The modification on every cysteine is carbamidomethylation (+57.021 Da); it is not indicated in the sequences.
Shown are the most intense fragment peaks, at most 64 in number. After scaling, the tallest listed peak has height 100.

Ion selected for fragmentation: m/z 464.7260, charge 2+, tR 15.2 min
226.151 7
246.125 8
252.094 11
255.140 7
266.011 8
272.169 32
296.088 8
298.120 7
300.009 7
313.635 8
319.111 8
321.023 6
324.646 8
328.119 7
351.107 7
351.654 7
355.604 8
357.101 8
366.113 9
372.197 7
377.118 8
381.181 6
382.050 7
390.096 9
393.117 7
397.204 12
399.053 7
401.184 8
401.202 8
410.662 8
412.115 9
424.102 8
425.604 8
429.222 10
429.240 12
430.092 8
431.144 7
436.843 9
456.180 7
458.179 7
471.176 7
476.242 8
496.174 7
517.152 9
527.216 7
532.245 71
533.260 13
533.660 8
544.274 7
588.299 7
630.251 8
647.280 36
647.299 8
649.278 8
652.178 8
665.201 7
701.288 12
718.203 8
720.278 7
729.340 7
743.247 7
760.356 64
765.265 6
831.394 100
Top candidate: PALDMEPR
Probability correct: 99%
PTMs: none
Elemental formula: C39H65N11O13S
Error: -11.8 ppm
Backbone bonds with an ion: 5 of 7
Stretches of unproven order: M5-E6, P7-R8
Peak annotations: 255.140 y2-NH3, 272.169 y2, 397.204 b4, 532.245 y4, 630.251 y5-NH3, 647.280 y5, 760.356 y6, 831.394 y7

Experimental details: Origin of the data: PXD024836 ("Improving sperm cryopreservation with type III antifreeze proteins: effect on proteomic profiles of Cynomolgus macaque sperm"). The sample: organism: Macaca fascicularis; material: sperm. The protein sample was treated with trypsin for digestion. Instrument used: timsTOF Pro.